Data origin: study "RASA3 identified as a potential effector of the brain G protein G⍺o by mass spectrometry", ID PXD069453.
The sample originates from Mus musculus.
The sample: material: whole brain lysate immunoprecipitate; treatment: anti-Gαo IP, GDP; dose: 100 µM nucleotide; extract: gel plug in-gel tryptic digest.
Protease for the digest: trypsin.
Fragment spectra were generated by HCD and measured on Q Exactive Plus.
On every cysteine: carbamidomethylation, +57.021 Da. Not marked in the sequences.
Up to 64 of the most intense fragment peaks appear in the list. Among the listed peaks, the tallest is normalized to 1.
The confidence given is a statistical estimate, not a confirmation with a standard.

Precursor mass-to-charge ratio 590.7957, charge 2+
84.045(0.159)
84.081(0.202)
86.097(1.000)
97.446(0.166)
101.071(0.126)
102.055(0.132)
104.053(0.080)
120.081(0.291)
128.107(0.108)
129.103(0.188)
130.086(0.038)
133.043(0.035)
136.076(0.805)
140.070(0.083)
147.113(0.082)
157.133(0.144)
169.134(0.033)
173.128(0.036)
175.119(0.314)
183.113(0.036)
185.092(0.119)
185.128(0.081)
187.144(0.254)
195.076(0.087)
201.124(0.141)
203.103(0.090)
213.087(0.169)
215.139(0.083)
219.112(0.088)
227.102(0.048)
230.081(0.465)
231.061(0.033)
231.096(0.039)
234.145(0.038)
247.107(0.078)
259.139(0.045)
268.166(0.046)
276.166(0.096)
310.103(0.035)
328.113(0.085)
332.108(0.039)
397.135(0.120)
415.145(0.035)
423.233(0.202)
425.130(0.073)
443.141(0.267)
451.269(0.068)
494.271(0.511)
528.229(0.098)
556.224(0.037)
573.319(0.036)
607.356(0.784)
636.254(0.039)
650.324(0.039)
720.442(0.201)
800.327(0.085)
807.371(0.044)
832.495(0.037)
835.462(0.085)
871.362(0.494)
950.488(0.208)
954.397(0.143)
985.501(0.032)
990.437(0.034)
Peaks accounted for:
- 84.045: Imm-E-H2O
- 86.097: Imm-L/I
- 102.055: a1
- 120.081: Imm-F
- 157.133: int(LA-CO)
- 175.119: y1
- 185.128: int(LA)
- 203.103: a2
- 213.087: b2-H2O
- 219.112: int(AF)
- 231.061: int(DD)
- 231.096: b2
- 259.139: y2-NH3
- 276.166: y2
- 328.113: b3-H2O
- 332.108: int(TDD)
- 423.233: y3
- 443.141: b4-H2O
- 494.271: y4
- 556.224: b5-H2O
- 607.356: y5
- 720.442: y6
- 835.462: y7
- 950.488: y8
Peptide: ETDDILAFTR
Probability correct: 0.99
Error: -0.3 ppm; Explained intensity: 52%; Bonds covered: 8 of 9; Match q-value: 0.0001; From protein: Zinc transporter ZIP12 (Slc39a12, Q5FWH7); Location: 162-171; Measured neutral mass: 1179.577 Da; Order not fixed by the main ion series: E1-T2